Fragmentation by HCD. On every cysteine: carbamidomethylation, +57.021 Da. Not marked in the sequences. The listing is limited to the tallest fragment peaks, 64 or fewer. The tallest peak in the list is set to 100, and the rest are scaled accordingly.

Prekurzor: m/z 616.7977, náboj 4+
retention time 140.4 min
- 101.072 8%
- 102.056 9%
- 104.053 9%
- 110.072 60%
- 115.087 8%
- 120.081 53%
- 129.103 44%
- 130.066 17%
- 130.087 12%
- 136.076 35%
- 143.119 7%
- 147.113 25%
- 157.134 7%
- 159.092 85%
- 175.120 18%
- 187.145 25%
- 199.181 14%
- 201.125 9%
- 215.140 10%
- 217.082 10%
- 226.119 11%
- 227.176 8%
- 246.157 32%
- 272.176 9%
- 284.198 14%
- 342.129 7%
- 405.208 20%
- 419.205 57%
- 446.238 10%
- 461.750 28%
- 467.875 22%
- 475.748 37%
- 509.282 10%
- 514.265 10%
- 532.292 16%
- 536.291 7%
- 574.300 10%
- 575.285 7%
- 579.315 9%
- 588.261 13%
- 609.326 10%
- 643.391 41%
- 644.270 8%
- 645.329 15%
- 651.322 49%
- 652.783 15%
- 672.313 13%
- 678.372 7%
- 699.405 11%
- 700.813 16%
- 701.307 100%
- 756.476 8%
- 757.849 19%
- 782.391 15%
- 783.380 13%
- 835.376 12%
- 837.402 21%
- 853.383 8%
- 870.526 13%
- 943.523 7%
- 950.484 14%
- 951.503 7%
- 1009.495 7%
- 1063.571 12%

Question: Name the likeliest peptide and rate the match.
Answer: DEIRHWILPQ(deam)DYDHAQAEAR, probability 98%

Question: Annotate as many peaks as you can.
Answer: 101.072 immonium Q; 102.056 immonium E; 110.072 immonium H; 136.076 immonium Y; 159.092 immonium W; 175.120 y(1); 199.181 internal IL-CO; 217.082 a(2); 227.176 internal IL; 246.157 y(2); 342.129 internal PQ(deam)D; 419.205 b(6)(2+); 446.238 y(4); 467.875 y(12)(3+); 475.748 b(7)(2+); 514.265 b(4); 532.292 b(8)(2+); 574.300 y(5); 588.261 y(10)(2+); 644.270 y(11)-NH3(2+); 645.329 y(6); 651.322 b(5); 652.783 y(11)(2+); 701.307 y(12)(2+); 757.849 y(13)(2+); 782.391 y(7); 837.402 b(6); 950.484 b(7); 1063.571 b(8)

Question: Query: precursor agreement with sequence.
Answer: From the calculated m/z, 616.7965, an error of +2.0 ppm follows.

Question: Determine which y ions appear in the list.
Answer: y1, y2, y4, y5, y6, y7, y10, y11, y12 and y13.